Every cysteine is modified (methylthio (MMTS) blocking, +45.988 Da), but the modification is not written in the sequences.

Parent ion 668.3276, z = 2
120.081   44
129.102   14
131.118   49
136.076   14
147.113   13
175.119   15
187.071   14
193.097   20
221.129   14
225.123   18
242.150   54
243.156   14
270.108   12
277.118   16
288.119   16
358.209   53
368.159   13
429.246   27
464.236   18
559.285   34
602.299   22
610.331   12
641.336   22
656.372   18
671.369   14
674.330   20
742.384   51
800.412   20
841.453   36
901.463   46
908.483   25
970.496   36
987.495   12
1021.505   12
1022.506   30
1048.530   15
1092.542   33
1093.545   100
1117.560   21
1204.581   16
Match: ADTFTEEIAPNK
Chance of being right: 99%
PTMs: none
Mass error: +3.9 ppm
Intensity explained: 28%
Backbone bonds with an ion: 8 of 11
Protein: Enhancer trap locus 4 (Etl4, A0A8I6GEH8)
Measured neutral mass: 1334.641 Da
Order not shown by the fragments: A1-D2, E7-I8, P10-N11
Fragment matches: imm F (120.081) | y1-H2O (129.102) | y1 (147.113) | b2 (187.071) | b3-H2O (270.108) | b3 (288.119) | y3 (358.209) | y4 (429.246) | y6 (671.369) | y7 (800.412) | y8 (901.463) | y9 (1048.530)

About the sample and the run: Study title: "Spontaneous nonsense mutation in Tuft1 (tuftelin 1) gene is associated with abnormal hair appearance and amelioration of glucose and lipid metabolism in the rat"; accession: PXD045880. Taxonomy: Rattus norvegicus. Sample details: strain: BXH6 recombinant inbred; material: liver; genotype: wild type. Cleavage enzyme: trypsin. For these measurements the instrument was Orbitrap Exploris 480 and fragmentation was done by HCD.